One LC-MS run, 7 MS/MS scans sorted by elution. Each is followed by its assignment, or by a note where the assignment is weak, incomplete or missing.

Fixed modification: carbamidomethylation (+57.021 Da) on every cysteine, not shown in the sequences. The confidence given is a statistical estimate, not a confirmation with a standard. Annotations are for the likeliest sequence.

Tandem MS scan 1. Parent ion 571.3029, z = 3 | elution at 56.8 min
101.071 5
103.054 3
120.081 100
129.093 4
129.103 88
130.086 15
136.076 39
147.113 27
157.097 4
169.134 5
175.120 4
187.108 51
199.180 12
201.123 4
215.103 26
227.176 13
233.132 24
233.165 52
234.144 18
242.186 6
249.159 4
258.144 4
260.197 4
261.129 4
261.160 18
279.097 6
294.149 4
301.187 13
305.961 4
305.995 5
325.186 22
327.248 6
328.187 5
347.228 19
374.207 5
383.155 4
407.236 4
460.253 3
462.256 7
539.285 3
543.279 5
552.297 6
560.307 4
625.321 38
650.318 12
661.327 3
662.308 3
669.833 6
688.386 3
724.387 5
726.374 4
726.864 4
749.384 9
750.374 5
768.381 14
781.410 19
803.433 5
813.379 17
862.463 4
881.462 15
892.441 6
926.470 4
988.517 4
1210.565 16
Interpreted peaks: 101.071 (imm. Q) | 120.081 (imm. F) | 129.103 (y(1)-H2O) | 130.086 (y(1)-NH3) | 136.076 (imm. Y) | 147.113 (y(1)) | 157.097 (GV internal) | 199.180 (II-CO internal) | 201.123 (LS internal) | 227.176 (II internal) | 233.165 (a(2)) | 234.144 (y(2)) | 242.186 (IK internal) | 261.160 (b(2)) | 279.097 (YD internal) | 347.228 (y(3)) | 462.256 (y(4)) | 625.321 (y(5)) | 661.327 (y(12)-NH3++) | 669.833 (y(12)++) | 724.387 (y(6)) | 726.374 (y(13)++) | 781.410 (y(7)) | 803.433 (b(7)) | 892.441 (y(8)-NH3) | 988.517 (b(9)) | 1210.565 (y(11))
First choice: FIIKGEDQGVYDLSK [0.99]
Precursor mass error: +2.3 ppm
Explained intensity: 63%
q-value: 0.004
Order not fixed by the main ion series: F1-I2, G5-D7

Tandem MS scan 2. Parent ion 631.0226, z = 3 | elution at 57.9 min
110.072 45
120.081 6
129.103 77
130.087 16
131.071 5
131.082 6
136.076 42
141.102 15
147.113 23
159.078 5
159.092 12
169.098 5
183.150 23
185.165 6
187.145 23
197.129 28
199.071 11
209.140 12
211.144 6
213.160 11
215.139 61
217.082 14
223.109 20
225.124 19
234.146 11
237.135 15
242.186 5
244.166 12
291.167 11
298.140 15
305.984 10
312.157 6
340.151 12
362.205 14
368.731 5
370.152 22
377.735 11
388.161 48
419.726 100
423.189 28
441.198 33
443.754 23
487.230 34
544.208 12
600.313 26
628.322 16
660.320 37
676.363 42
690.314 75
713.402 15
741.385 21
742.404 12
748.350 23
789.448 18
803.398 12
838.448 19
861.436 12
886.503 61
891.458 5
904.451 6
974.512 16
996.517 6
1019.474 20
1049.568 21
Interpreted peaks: 110.072 (imm. H) | 129.103 (y(1)-H2O) | 130.087 (y(1)-NH3) | 136.076 (imm. Y) | 147.113 (y(1)) | 223.109 (a(2)) | 234.146 (y(2)) | 291.167 (y(3)) | 362.205 (y(4)) | 370.152 (b(3)-H2O) | 388.161 (b(3)) | 443.754 (y(9)++) | 487.230 (b(4)) | 600.313 (b(5)) | 676.363 (y(7)) | 713.402 (b(6)) | 789.448 (y(8)) | 886.503 (y(9)) | 1049.568 (y(10))
First choice: SYHVIIKYPINSIAGSK with an M+1 precursor [0.99]
Explained intensity: 41%
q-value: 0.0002
Order not fixed by the main ion series: S1-H3, N11-I13

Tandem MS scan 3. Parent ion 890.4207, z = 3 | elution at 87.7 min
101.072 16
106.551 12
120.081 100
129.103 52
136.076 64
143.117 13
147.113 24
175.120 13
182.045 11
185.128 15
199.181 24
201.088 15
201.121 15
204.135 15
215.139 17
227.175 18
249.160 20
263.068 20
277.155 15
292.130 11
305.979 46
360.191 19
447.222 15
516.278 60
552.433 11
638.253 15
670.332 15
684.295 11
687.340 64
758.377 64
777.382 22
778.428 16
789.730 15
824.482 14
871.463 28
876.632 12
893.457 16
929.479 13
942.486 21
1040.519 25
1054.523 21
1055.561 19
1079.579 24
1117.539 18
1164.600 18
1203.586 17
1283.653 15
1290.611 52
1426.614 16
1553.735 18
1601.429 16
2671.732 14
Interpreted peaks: 101.072 (imm. Q) | 120.081 (imm. F) | 129.103 (y(1)-H2O) | 147.113 (y(1)) | 204.135 (y(2)) | 263.068 (b(2)) | 516.278 (y(5)) | 638.253 (b(5)) | 687.340 (y(7)) | 758.377 (y(8)) | 871.463 (y(9)) | 942.486 (y(10)) | 1203.586 (y(22)++)
First choice: DM[Oxidation]FDIDNKEDQFVIALAGNPNTGK with an M+1 precursor [0.70]; else DM[Oxidation]FDIDN[Deamidated]KEDQFVIALAGNPNTGK [0.10]
A deamidated peptide is hard to tell from a heavier isotope of the unmodified one.

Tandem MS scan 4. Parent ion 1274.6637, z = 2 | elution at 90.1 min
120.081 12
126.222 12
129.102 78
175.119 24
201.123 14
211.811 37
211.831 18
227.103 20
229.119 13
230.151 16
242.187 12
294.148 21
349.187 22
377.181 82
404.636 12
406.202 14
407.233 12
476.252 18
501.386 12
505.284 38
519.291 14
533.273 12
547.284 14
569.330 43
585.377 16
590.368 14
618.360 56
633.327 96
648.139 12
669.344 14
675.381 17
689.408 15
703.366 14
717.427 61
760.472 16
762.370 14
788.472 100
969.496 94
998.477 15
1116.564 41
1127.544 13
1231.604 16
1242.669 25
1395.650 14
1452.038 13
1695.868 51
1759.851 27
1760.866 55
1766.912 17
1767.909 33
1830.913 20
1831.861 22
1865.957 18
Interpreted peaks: 129.102 (y(1)-H2O) | 230.151 (y(2)-CH4SO) | 242.187 (b(2)) | 294.148 (y(2)) | 349.187 (KGY internal) | 377.181 (GYGV internal) | 407.233 (y(3)) | 519.291 (b(5)) | 569.330 (y(5)-CH4SO) | 590.368 (a(6)) | 618.360 (b(6)) | 633.327 (y(5)) | 669.344 (PSLEEL internal) | 717.427 (b(7)) | 760.472 (a(8)) | 762.370 (y(6)) | 788.472 (b(8)) | 1116.564 (y(20)-NH3++) | 1695.868 (y(15)-CH4SO) | 1759.851 (y(15)) | 1760.866 (y(15) iso1) | 1766.912 (y(16)-CH4SO) | 1767.909 (y(16)-CH4SO iso1) | 1830.913 (y(16))
First choice: IKGYGVVAPSLEELSLEEPEIM[Oxidation]K with an M+1 precursor [0.90]
Explained intensity: 61%
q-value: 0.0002
Order not fixed by the main ion series: I1-K2, G3-G5, P9-E17, P19-E20, M22-K23

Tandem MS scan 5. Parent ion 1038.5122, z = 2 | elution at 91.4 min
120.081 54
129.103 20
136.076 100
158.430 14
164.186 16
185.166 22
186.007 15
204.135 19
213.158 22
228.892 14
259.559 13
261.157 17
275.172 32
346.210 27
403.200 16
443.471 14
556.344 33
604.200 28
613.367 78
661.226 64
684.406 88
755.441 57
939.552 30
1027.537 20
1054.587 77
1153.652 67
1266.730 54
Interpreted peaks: 129.103 (y(1)-H2O) | 136.076 (imm. Y) | 185.166 (LV-CO internal) | 204.135 (y(2)) | 213.158 (LV internal) | 275.172 (y(3)) | 346.210 (y(4)) | 556.344 (y(6)) | 604.200 (b(6)-NH3) | 613.367 (y(7)) | 661.226 (b(7)-NH3) | 684.406 (y(8)) | 755.441 (y(9)) | 939.552 (y(11)) | 1054.587 (y(12)) | 1153.652 (y(13)) | 1266.730 (y(14))
First choice: DGYGNNGMLVDALAAGPLAAGK with an M+1 precursor [0.80]; else DGYGNN[Deamidated]GMLVDALAAGPLAAGK [0.15]
A deamidated peptide is hard to tell from a heavier isotope of the unmodified one.

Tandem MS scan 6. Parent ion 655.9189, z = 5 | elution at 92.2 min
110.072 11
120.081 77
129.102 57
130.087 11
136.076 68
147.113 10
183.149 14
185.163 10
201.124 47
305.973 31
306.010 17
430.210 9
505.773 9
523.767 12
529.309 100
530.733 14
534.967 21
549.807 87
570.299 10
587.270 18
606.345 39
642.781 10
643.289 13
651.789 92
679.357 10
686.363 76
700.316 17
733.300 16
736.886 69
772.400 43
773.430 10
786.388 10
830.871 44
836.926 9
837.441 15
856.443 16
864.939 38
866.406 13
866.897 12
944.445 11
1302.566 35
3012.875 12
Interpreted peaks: 110.072 (imm. H) | 120.081 (imm. F) | 201.124 (LS internal) | 430.210 (PFGGA internal) | 529.309 (y(5)) | 530.733 (b(9)++) | 549.807 (y(11)++) | 587.270 (b(10)++) | 606.345 (y(12)++) | 642.781 (b(11)-H2O++) | 651.789 (b(11)++) | 686.363 (y(13)++) | 700.316 (b(12)++) | 733.300 (b(6)) | 736.886 (y(14)++) | 772.400 (y(15)++) | 830.871 (b(15)++) | 856.443 (y(18)-NH3++) | 864.939 (y(18)++) | 866.406 (b(16)++) | 1302.566 (b(11))
First choice: NETHNHPTEIEPFGGAATCLGGAIRDPLSGR with an M+1 precursor [0.90]
Explained intensity: 70%
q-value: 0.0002
Order not fixed by the main ion series: N1-H6, P7-E9, G21-D26, P27-R31

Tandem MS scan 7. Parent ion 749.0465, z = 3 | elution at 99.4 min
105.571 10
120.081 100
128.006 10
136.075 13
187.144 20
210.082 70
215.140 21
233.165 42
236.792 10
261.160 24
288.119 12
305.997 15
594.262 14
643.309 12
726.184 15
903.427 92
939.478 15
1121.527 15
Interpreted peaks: 120.081 (imm. F) | 136.075 (imm. Y) | 187.144 (a(2)) | 215.140 (b(2)) | 643.309 (y(5)) | 903.427 (y(7)) | 939.478 (b(9)) | 1121.527 (y(9))
First choice: TLLNPGDEVIAFAPYFGEYK with an M+1 precursor [0.90]
Explained intensity: 57%
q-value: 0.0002
Order not fixed by the main ion series: T1-L2, L3-V9, I10-A11, F12-A13, P14-Y15, F16-K20

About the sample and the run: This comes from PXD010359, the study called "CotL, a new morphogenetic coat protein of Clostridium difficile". The sample originates from Clostridioides difficile 630. The sample: strain: 630; material: spores; extract: total spore proteins, urea 8 M. The proteins underwent trypsin digestion. MS2 spectra: HCD, acquired on Q Exactive HF.